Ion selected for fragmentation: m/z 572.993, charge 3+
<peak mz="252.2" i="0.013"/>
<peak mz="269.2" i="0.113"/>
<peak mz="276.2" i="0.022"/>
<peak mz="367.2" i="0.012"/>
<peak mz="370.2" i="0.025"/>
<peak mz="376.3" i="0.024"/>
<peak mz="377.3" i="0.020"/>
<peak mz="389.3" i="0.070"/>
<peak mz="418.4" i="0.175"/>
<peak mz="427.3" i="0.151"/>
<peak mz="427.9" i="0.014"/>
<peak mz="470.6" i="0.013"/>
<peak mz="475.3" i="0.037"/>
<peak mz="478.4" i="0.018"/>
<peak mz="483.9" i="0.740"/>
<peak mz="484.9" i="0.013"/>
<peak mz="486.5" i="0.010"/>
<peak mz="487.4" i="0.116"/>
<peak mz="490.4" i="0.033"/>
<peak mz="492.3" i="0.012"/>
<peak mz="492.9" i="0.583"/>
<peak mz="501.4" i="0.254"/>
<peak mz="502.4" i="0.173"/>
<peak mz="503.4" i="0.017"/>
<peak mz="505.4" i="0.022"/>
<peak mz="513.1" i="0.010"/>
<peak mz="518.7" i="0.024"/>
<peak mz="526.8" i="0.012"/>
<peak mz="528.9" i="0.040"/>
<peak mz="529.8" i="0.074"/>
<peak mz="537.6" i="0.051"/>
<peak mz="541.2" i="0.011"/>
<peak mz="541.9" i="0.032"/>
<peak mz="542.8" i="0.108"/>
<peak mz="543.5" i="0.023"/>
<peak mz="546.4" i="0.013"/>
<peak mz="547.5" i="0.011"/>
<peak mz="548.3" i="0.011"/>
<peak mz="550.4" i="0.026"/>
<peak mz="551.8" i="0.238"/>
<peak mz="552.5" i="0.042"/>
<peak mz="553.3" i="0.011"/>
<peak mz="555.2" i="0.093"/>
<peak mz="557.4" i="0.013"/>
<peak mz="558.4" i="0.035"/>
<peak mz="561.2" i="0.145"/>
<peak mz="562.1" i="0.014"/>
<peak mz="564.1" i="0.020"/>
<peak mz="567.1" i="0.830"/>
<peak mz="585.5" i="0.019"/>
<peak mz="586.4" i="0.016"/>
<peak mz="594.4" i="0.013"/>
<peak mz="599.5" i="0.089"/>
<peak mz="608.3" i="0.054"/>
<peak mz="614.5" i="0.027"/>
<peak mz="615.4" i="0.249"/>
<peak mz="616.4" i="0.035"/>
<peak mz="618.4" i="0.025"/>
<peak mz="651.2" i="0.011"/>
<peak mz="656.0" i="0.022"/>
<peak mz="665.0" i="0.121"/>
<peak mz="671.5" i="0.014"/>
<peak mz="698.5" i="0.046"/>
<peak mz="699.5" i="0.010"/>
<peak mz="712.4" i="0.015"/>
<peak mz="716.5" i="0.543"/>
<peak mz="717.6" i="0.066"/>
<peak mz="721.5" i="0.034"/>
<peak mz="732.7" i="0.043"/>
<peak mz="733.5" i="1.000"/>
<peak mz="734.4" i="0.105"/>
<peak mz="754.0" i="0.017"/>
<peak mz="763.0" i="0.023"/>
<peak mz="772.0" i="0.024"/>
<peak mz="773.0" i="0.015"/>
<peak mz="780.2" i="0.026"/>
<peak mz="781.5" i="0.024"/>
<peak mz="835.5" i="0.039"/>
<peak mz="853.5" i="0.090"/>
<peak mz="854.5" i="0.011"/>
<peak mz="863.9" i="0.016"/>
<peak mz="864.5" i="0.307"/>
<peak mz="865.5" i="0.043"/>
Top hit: [+229.1629]-FLQDMHTLLLTR
Probability: 99%
Modified residues: a TMT 6/10/11-plex tag on the N-terminus; Formula: C75[13C]4H130N19[15N]O20S; Backbone bonds with an ion: 10 of 11; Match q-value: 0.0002; From protein: Sterile alpha motif domain-containing protein 9 (SAMD9, Q5K651); Residues: 1027-1038; Species: Homo sapiens
Assignments:
  276.2 y2
  389.3 y3
  418.4 y7-H2O(2+)
  427.3 y7(2+)
  483.9 y8-H2O(2+)
  490.4 b2
  492.9 y8(2+)
  501.4 b6(2+)
  502.4 y4
  503.4 y4 13C
  542.8 b7-H2O(2+)
  550.4 y9(2+)
  551.8 b7(2+)
  567.1 precursor-H2O(3+)
  599.5 b8-H2O(2+)
  608.3 b8(2+)
  614.5 y10(2+)
  615.4 y5
  616.4 y5 13C
  618.4 b3
  665.0 b9(2+)
  698.5 y6-H2O
  699.5 y6-H2O 13C
  716.5 y6
  717.6 y6 13C
  721.5 b10(2+)
  733.5 b4
  734.4 b4 13C
  772.0 b11(2+)
  835.5 y7-H2O
  853.5 y7
  854.5 y7 13C
  864.5 b5
  865.5 b5 13C

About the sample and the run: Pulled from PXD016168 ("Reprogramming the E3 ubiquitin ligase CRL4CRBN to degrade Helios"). The sample comes from Homo sapiens. Sample conditions: run type: fraction series; strain: Jurkat; material: cells; health: T-cell acute lymphoblastic leukemia cell line; time: 4 hours; tmt channels: vehicle (DMSO) x3, ALV1 1 µM, ALV2 1 µM; fraction: 23. The proteins had been digested by trypsin. Measured on Orbitrap Fusion Lumos (CID). Fragment m/z values are accurate only to about 0.5.